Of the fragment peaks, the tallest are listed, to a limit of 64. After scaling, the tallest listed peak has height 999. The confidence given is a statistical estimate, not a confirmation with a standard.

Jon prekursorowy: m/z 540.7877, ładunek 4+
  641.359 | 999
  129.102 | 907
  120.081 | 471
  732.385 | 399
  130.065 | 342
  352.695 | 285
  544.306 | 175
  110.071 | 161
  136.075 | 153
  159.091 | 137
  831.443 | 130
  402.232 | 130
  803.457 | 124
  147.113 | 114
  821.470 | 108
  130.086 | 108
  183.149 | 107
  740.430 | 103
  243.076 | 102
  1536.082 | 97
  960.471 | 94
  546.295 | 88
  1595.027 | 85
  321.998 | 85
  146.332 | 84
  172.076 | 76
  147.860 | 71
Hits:
#1 FLREWVESMGGKVPPATQK | 90%
Molecular formula: C98H154N26O27S
Error: +0.9 ppm
Residues whose order the peaks leave open: F1-E4, E7-K12, P15-Q18
Assignments:
imm. F: 120.081
y1-H2O: 129.102
y1-NH3: 130.086
y1: 147.113
imm. W: 159.091
y5: 544.306
b4: 546.295
y6: 641.359
b5: 732.385
y7: 740.430
a6: 803.457
b6: 831.443

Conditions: Source species: Homo sapiens. Conditions of this sample: run type: fraction series; material: kidney cortex biopsy, pooled; fraction: gel slice 14. Digestion: trypsin. Spectra from Q Exactive HF.